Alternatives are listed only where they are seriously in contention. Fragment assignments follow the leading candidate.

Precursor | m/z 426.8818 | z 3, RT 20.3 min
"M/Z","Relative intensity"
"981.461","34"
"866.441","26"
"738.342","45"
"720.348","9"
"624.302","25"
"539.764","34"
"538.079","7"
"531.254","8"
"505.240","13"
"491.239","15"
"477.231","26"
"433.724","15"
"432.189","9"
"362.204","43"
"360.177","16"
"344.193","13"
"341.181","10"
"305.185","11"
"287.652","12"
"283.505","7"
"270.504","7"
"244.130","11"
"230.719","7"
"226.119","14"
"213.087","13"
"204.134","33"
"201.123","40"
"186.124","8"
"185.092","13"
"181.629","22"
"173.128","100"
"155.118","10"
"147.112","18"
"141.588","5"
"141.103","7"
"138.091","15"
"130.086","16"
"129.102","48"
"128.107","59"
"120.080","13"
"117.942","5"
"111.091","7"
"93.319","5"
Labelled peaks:
- a2, 173.128
- y1-18, 129.102
- y7, 738.342
- y4, 362.204
- b2, 201.123
- y10^2, 539.764
- y9, 981.461
- y2, 204.134
- y5, 477.231
- y8, 866.441
- y6, 624.302
- y1, 147.112
- y10^3, 360.177
- y1-17, 130.086
- y9^2, 491.239
- y8^2, 433.724
- imm(F), 120.080
- internal PD-28, 185.092
- internal DKNF, 505.240
- internal PD, 213.087
- y4-18, 344.193
- y3, 305.185
- internal DK, 244.130
- internal PDK, 341.181
- y10-17^2, 531.254
- y2-18, 186.124
Call: VTPDKNFDGTGK (99%)
Molecular formula: C55H87N15O20; Calculated mass: 1277.6252 Da; Precursor error: -1.3 ppm; Explained intensity: 76%; Precursor neutral mass: 1277.624 Da; Residues whose order the peaks leave open: V1-T2

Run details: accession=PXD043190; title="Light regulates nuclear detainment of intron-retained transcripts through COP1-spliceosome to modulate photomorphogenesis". Origin (species): Arabidopsis thaliana. Sample details: genotype: DCS1 overexpression (YFP tag); treatment: immunoprecipitation bait DCS1 (YFP tag). Digestion enzyme: trypsin. The measurements used Orbitrap Fusion as the mass spectrometer and HCD for fragmentation.